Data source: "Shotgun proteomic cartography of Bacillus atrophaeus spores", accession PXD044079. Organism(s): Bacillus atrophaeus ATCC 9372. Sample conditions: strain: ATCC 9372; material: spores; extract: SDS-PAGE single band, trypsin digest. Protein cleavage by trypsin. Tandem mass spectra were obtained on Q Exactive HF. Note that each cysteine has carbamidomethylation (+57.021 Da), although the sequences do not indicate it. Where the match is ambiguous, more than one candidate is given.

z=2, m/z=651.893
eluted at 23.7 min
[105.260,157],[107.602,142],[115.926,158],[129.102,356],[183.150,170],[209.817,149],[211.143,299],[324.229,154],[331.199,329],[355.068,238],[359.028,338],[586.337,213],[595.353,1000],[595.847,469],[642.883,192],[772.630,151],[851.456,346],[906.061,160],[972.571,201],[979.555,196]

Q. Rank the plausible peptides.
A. IPLKYQTKPSK [99%]

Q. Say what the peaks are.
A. y10++ at 595.353, y1-H2O at 129.102, y7 at 851.456, y3 at 331.199, b2 at 211.143, y10-H2O++ at 586.337, b8 at 972.571, y8 at 979.555, prec-H2O++ at 642.883, a2 at 183.150, b3 at 324.229